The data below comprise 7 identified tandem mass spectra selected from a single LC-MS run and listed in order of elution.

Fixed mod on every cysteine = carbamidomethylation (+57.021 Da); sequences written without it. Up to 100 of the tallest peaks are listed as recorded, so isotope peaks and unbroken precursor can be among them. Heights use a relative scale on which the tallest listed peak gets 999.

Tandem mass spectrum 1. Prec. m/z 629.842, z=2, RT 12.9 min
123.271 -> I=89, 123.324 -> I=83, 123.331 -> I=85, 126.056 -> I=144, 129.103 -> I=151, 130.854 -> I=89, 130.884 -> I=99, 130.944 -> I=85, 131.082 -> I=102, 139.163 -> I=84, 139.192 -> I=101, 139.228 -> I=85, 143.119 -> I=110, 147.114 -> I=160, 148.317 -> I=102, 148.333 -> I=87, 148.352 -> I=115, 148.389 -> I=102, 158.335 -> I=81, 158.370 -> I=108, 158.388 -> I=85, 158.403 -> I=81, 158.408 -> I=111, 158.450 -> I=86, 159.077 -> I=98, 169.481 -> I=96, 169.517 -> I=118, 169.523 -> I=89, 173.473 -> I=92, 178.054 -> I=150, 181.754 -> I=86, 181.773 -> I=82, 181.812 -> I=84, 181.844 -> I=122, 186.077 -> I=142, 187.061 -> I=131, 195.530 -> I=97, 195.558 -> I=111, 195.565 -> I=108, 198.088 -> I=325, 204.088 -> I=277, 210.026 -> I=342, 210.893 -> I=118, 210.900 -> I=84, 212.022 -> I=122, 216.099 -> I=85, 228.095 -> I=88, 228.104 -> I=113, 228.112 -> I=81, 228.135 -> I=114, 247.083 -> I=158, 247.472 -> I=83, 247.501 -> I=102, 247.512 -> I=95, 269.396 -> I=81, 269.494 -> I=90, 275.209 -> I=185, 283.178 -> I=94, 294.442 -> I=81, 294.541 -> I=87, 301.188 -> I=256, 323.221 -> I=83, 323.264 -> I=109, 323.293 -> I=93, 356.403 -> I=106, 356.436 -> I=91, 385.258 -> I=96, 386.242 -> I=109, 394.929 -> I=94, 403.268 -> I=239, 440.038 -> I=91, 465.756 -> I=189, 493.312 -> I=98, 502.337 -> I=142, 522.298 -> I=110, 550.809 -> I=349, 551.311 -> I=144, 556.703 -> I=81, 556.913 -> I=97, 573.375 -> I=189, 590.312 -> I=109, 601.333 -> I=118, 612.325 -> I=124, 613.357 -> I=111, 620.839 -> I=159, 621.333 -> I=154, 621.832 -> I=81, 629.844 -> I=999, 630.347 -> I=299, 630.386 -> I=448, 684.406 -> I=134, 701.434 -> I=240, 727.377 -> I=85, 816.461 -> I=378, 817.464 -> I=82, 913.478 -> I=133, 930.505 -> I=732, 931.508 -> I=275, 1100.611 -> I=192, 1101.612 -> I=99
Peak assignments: 147.114 y1, 275.209 y2, 403.268 y3, 502.337 y4, 573.375 y5, 701.434 y6, 816.461 y7, 930.505 y8, 465.756 y8^2+, 522.298 y9^2+, 1100.611 y10, 550.809 y10^2+, 601.333 y11^2+, 159.077 b2, 216.099 b3, 129.103 y1-H2O, 385.258 y3-H2O, 386.242 y3-NH3, 684.406 y6-NH3, 913.478 y8-NH3, 198.088 b3-H2O, 131.082 a2, 620.839 p-H2O^2+, 629.844 p^2+, 551.311 y10^2+ 13C, 630.347 p^2+ 13C, 817.464 y7 13C, 931.508 y8 13C, 1101.612 y10 13C
What it could be:
1. GTGLNDQAVQKK, secure, 99%
PTMs: none
From protein: Nicotinate-nucleotide--dimethylbenzimidazole phosphoribosyltransferase (cobT, A0A2C9CHM9)

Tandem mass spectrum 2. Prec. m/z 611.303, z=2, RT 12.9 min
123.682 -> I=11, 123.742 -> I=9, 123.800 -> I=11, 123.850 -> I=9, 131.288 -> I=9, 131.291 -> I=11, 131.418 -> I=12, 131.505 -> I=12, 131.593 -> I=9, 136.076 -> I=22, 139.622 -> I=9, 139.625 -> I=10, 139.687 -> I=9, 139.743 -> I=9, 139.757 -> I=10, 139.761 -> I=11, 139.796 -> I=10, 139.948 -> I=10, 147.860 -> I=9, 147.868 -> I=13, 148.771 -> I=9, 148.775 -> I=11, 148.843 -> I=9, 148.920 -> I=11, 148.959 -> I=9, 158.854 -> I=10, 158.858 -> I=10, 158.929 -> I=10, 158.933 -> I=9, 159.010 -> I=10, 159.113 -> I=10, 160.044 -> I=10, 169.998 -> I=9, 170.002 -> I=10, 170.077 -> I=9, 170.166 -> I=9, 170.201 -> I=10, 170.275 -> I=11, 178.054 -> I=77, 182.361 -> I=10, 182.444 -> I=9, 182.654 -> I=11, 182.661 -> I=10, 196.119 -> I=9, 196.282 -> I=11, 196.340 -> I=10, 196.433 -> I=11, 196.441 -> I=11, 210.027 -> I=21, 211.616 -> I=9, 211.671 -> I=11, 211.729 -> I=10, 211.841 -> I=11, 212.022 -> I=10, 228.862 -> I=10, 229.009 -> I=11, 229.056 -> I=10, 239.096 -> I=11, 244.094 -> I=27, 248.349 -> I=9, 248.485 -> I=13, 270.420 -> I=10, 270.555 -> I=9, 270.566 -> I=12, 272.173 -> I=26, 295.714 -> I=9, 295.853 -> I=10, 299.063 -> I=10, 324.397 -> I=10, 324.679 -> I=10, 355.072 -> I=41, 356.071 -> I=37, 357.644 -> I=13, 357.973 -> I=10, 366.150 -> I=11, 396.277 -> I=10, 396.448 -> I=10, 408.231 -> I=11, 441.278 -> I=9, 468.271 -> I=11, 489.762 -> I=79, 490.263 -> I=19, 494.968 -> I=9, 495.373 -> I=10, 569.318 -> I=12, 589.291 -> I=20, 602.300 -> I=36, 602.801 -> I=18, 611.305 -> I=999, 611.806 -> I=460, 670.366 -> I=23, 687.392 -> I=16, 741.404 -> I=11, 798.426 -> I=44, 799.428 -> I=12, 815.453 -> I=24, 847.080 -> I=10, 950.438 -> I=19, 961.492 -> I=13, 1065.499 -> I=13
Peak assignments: 272.173 y2, 687.392 y6, 815.453 y8, 408.231 y8^2+, 489.762 y9^2+, 244.094 b3, 950.438 b10, 468.271 y4-NH3, 569.318 y5-NH3, 670.366 y6-NH3, 741.404 y7-NH3, 798.426 y8-NH3, 961.492 y9-NH3, 602.300 p-H2O^2+, 611.305 p^2+, 136.076 Imm-Y, 490.263 y9^2+ 13C, 602.801 p-H2O^2+ 13C, 611.806 p^2+ 13C, 799.428 y8-NH3 13C
What it could be:
1. GGEYGATTGRPR, probable, 90%
PTMs: none
From protein: Adenylosuccinate synthetase (purA, Q1PYE7)

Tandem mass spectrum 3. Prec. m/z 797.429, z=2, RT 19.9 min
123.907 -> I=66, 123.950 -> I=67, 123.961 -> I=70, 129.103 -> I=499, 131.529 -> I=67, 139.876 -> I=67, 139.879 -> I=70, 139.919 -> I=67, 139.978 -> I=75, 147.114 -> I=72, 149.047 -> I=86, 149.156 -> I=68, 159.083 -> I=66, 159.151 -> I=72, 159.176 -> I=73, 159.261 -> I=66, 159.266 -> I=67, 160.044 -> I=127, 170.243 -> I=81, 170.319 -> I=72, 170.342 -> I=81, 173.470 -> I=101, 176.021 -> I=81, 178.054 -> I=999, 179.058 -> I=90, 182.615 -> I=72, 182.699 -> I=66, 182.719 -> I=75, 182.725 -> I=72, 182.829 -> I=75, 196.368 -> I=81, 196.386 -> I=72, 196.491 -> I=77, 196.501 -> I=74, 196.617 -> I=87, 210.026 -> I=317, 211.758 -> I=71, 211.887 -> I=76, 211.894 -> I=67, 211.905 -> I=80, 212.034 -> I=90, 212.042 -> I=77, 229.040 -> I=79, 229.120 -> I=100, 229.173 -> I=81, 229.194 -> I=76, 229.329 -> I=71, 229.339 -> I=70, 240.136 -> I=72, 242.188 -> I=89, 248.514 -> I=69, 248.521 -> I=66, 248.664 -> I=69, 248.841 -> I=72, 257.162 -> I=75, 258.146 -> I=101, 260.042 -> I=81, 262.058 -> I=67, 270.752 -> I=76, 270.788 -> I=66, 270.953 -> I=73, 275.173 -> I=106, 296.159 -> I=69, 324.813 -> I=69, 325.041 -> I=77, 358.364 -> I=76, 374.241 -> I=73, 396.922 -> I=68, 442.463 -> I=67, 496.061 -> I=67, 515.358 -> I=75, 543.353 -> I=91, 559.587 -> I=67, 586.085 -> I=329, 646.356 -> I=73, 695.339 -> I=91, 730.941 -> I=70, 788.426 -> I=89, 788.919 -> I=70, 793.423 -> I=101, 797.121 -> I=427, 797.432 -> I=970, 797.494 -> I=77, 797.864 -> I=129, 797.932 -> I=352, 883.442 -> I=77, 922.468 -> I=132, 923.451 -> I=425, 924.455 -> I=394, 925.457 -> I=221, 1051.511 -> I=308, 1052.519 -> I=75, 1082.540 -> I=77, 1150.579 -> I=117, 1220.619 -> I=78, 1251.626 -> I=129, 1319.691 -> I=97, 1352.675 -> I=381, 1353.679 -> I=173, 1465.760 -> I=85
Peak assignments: 147.114 y1, 275.173 y2, 374.241 y3, 646.356 y6, 793.423 y7, 922.468 y8, 1051.511 y9, 1150.579 y10, 1251.626 y11, 1352.675 y12, 1465.760 y13, 242.188 b2, 543.353 b5, 1220.619 b11, 1319.691 b12, 129.103 y1-H2O, 257.162 y2-H2O, 258.146 y2-NH3, 515.358 a5, 788.426 p-H2O^2+, 797.432 p^2+, 797.932 p^2+ 13C, 1052.519 y9 13C, 1353.679 y12 13C
What it could be:
1. KITTVEEFNSAVQK, secure, 99%
PTMs: none
From protein: Probable periplasmic serine endoprotease DegP-like (degP, Q1Q2D9)

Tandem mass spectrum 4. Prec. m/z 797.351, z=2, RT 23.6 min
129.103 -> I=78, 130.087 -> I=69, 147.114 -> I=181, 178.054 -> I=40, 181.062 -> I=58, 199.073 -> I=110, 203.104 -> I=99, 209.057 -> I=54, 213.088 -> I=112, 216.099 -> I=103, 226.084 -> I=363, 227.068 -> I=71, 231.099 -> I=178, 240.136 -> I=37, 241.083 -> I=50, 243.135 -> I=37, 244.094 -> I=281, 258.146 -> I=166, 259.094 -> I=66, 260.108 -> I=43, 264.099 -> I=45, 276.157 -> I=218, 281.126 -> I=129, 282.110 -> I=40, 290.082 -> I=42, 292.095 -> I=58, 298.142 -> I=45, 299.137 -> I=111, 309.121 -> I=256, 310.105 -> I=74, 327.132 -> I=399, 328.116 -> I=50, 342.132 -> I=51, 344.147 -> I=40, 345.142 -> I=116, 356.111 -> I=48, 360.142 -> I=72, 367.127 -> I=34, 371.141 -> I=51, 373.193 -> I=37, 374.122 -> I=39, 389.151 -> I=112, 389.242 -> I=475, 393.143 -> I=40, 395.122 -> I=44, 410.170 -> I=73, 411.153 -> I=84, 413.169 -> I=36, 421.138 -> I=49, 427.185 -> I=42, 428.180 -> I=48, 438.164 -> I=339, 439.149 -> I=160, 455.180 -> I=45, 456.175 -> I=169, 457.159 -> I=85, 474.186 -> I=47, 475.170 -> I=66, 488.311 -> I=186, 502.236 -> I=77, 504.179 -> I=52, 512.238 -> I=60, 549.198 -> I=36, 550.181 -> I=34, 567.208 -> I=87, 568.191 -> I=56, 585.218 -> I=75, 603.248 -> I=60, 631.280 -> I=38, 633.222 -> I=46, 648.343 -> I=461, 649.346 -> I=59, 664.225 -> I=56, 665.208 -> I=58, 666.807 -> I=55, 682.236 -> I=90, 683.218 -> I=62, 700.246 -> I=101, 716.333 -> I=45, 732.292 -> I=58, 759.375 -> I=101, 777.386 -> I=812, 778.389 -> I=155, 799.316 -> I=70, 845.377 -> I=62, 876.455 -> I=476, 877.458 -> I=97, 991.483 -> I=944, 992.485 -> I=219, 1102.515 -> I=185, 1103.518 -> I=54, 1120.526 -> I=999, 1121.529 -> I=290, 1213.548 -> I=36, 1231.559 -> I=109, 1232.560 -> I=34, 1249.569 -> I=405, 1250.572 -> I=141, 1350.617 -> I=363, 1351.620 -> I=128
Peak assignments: 147.114 y1, 276.157 y2, 389.242 y3, 488.311 y4, 648.343 y5, 777.386 y6, 876.455 y7, 991.483 y8, 1120.526 y9, 1249.569 y10, 1350.617 y11, 244.094 b2, 345.142 b3, 474.186 b4, 129.103 y1-H2O, 130.087 y1-NH3, 258.146 y2-H2O, 759.375 y6-H2O, 1102.515 y9-H2O, 1231.559 y10-H2O, 666.807 y11-H2O^2+, 226.084 b2-H2O, 227.068 b2-NH3, 327.132 b3-H2O, 328.116 b3-NH3, 456.175 b4-H2O, 457.159 b4-NH3, 585.218 b5-H2O, 700.246 b6-H2O, 799.316 b7-H2O, 216.099 a2, 203.104 internal-TE-CO, 213.088 internal-TE-H2O, 231.099 internal-TE, 241.083 internal-EE-H2O, 243.135 internal-LE, 259.094 internal-EE, 260.108 internal-CV, 290.082 internal-EC, 342.132 internal-TEE-H2O, 344.147 internal-EDV, 356.111 internal-EED-H2O, 360.142 internal-TEE, 371.141 internal-VEC-H2O, 373.193 internal-CVL, 374.122 internal-EED, 389.151 internal-VEC, 475.170 internal-TEED, 502.236 internal-ECVL, 504.179 internal-DVEC, 649.346 y5 13C, 778.389 y6 13C, 877.458 y7 13C, 992.485 y8 13C, 1103.518 y9-H2O 13C, 1121.529 y9 13C, 1232.560 y10-H2O 13C, 1250.572 y10 13C, 1351.620 y11 13C
What it could be:
1. ENTEEDVECVLEK, secure, 99%
PTMs: only the fixed ones

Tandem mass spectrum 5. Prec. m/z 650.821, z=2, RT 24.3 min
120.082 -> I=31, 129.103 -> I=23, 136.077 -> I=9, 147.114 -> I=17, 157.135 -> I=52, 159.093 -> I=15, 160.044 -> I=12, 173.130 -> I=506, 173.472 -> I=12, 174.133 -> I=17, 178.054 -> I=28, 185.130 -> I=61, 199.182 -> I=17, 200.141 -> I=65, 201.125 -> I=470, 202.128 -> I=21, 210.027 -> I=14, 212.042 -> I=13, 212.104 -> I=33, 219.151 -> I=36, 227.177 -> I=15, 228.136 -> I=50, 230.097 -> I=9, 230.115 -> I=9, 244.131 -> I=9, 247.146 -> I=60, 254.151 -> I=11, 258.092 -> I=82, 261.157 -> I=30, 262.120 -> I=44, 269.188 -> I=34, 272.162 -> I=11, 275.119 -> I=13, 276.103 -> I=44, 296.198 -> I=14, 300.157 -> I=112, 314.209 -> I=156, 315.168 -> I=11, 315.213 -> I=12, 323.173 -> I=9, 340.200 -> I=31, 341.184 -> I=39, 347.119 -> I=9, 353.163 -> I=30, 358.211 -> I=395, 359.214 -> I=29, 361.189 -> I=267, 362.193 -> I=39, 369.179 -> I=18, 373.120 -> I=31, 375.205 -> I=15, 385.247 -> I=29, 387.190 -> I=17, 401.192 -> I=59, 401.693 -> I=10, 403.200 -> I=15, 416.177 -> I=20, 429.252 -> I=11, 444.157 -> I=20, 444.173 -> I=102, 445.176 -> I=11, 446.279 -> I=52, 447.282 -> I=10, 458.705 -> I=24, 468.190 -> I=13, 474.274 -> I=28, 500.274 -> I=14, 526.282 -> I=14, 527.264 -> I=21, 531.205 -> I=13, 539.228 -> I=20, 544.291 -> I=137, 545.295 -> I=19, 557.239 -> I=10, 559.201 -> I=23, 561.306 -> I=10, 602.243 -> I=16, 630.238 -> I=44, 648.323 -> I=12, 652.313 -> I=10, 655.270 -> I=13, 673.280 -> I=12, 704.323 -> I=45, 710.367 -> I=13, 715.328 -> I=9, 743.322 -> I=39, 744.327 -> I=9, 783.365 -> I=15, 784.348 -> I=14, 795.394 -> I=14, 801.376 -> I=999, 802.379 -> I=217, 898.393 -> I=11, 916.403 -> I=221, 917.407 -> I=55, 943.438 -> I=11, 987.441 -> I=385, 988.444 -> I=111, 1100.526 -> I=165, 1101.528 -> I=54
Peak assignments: 147.114 y1, 261.157 y2, 358.211 y3, 544.291 y4, 704.323 y5, 801.376 y6, 401.192 y6^2+, 916.403 y7, 458.705 y7^2+, 987.441 y8, 1100.526 y9, 201.125 b2, 314.209 b3, 385.247 b4, 500.274 b5, 943.438 b8, 129.103 y1-H2O, 244.131 y2-NH3, 340.200 y3-H2O, 341.184 y3-NH3, 526.282 y4-H2O, 527.264 y4-NH3, 784.348 y6-NH3, 898.393 y7-H2O, 296.198 b3-H2O, 173.130 a2, 157.135 internal-IA-CO, 185.130 internal-IA, 199.182 internal-LI-CO, 212.104 internal-PN, 227.177 internal-LI, 230.097 internal-PC-CO, 258.092 internal-PC, 300.157 internal-IAD, 347.119 internal-CW, 373.120 internal-DPC, 444.157 internal-ADPC, 444.173 internal-PCW, 559.201 internal-DPCW, 655.270 internal-PCWPN, 159.093 Imm-W, 174.133 a2 13C, 202.128 b2 13C, 315.213 b3 13C, 359.214 y3 13C, 401.693 y6^2+ 13C, 445.176 internal-PCW 13C, 545.295 y4 13C, 802.379 y6 13C, 917.407 y7 13C, 988.444 y8 13C, 1101.528 y9 13C
What it could be:
1. SLIADPCWPNK, secure, 99%
PTMs: only the fixed ones

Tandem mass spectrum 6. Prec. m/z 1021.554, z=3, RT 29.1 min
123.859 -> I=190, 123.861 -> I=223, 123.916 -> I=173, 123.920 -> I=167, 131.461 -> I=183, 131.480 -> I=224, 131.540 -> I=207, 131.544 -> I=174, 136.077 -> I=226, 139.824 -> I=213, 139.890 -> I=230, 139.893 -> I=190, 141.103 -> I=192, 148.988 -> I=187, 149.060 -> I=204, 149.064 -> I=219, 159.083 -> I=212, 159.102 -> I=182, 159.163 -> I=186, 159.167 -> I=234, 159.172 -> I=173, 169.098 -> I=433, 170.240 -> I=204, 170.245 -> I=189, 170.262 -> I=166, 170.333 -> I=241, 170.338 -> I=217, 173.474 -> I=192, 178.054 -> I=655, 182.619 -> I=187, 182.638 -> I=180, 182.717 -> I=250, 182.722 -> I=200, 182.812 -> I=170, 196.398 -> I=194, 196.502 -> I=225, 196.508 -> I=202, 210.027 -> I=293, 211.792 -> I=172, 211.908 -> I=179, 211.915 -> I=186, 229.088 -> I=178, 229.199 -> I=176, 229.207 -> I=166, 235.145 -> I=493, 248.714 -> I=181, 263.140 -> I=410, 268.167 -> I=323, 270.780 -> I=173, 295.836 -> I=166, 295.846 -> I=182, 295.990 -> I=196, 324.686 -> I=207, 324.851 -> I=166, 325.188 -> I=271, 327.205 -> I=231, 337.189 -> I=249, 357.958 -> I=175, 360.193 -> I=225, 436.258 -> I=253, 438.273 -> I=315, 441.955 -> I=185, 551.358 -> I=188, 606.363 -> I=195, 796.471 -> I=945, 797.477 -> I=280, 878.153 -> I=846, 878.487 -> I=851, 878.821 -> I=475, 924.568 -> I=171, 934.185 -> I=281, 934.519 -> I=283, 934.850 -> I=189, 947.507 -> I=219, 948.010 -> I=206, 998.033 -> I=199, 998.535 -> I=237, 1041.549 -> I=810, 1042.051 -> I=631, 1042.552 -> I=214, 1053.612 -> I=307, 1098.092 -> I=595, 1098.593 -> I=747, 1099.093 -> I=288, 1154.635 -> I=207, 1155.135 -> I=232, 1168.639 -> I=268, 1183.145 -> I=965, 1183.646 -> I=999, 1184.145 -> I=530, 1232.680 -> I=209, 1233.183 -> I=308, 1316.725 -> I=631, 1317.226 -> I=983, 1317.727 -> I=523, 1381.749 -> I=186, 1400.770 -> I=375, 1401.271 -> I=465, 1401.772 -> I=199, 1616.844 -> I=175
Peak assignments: 796.471 y7, 924.568 y8, 1053.612 y9, 1168.639 y10, 1381.749 y12, 947.507 y17^2+, 998.033 y18^2+, 1041.549 y19^2+, 1098.092 y20^2+, 1154.635 y21^2+, 1183.145 y22^2+, 1232.680 y23^2+, 1316.725 y25^2+, 1400.770 y27^2+, 934.185 y27^3+, 263.140 b2, 360.193 b3, 235.145 a2, 268.167 internal-PAV, 325.188 internal-PVQ, 327.205 internal-LVN, 337.189 internal-PAPA, 436.258 internal-PAPAV, 438.273 internal-PVQI, 551.358 internal-PAVGII, 136.077 Imm-Y, 797.477 y7 13C, 934.519 y27^3+ 13C, 934.850 y27^3+ 13C2, 948.010 y17^2+ 13C, 998.535 y18^2+ 13C, 1042.051 y19^2+ 13C, 1042.552 y19^2+ 13C2, 1098.593 y20^2+ 13C, 1099.093 y20^2+ 13C2, 1155.135 y21^2+ 13C, 1183.646 y22^2+ 13C, 1184.145 y22^2+ 13C2, 1233.183 y23^2+ 13C, 1317.226 y25^2+ 13C, 1317.727 y25^2+ 13C2, 1401.271 y27^2+ 13C, 1401.772 y27^2+ 13C2
What it could be:
1. VYPAPAVGIISTGNELVNVDEKPSPVQIR, secure, 99%
PTMs: none
From protein: Molybdopterin molybdenumtransferase (moeA, Q1PZY9)

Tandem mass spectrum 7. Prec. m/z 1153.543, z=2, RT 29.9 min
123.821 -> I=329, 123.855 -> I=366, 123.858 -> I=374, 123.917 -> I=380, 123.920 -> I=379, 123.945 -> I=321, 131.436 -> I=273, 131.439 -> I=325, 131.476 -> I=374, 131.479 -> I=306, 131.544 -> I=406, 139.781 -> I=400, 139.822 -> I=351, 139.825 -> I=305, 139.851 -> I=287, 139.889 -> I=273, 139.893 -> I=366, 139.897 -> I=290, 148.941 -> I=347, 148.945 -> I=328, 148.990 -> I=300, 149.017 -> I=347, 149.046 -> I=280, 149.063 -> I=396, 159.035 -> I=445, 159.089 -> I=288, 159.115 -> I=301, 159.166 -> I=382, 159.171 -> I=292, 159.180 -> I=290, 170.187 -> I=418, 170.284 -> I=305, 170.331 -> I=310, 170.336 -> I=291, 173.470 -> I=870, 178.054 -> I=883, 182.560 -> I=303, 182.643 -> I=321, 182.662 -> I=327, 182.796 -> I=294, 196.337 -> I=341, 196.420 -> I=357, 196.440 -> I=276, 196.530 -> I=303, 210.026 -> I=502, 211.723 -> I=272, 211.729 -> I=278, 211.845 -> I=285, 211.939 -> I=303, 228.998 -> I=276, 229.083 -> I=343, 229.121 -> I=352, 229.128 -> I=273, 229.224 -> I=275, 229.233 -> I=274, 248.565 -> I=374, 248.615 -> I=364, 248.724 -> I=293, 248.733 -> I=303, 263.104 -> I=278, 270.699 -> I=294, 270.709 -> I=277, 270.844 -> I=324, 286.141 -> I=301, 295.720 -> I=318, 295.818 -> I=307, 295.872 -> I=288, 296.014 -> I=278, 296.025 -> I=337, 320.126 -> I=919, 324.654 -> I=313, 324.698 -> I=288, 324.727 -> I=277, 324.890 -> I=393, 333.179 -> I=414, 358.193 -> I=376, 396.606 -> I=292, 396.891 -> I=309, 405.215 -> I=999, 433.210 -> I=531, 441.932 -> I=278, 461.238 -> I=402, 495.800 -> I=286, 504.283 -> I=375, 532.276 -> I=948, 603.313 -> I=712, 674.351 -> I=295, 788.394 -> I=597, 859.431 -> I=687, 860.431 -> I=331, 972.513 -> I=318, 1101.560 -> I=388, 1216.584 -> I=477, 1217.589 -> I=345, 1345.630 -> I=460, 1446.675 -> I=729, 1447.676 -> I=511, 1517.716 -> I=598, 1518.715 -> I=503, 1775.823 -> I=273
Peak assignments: 333.179 y3, 461.238 y4, 603.313 y6, 674.351 y7, 788.394 y8, 859.431 y9, 972.513 y10, 1101.560 y11, 1216.584 y12, 1345.630 y13, 1446.675 y14, 1517.716 y15, 263.104 b2, 320.126 b3, 433.210 b4, 532.276 b5, 405.215 a4, 504.283 a5, 286.141 internal-DGI, 860.431 y9 13C, 1217.589 y12 13C, 1447.676 y14 13C, 1518.715 y15 13C
What it could be:
1. FDGIVEQATEDELANAAAQADK, secure, 99%
PTMs: none
From protein: Threonine synthase (KsCSTR_15440, Q1Q1K9)

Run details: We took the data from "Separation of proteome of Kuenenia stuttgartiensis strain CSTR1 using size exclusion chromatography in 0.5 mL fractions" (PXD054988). Source organism: Candidatus Kuenenia stuttgartensis. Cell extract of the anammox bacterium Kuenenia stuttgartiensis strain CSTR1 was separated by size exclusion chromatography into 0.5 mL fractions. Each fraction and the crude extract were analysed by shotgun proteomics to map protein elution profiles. Sample conditions: run type: fraction series; strain: CSTR1; material: cell extract; extract: size exclusion fraction F17 (0.5 mL); fraction: F17. The protein sample was treated with trypsin for digestion. The mass spectrometer used was Orbitrap Fusion, with HCD as the fragmentation method.